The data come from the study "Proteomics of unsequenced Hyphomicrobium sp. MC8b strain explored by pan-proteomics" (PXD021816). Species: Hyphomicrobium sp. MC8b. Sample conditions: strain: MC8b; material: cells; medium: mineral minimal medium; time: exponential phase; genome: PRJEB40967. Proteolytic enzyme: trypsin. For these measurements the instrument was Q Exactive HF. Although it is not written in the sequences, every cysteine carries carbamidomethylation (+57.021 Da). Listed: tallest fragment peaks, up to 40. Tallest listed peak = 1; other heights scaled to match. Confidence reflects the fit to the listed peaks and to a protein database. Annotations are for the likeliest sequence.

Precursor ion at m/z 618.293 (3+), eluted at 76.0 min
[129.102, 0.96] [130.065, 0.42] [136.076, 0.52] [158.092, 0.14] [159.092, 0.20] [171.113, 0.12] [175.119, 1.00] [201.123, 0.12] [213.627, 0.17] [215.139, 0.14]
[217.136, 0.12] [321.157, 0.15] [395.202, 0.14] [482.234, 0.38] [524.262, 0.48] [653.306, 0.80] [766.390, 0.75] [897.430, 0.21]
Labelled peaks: y1 = 175.119; y4 = 653.306; y5 = 766.390; immonium Y = 136.076; y3 = 524.262; b5 = 482.234; y6 = 897.430; immonium W = 159.092; y2-NH3 = 321.157; b4 = 395.202; y1-NH3 = 158.092; int(SL) = 201.123
Proposed peptide: GSLHSPEFTMLEWYR, probability 99%
Mods: none
Chemical formula: C85H121N21O24S
Theoretical neutral mass: 1851.8614 Da
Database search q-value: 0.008
Protein: Lysyl-tRNA synthetase, class 2 (SAMN04488557_3920, A0A1I7NWB0)
Neutral mass: 1851.857 Da
Residues the ladder does not order: G1-H4, P6-T9, W13-Y14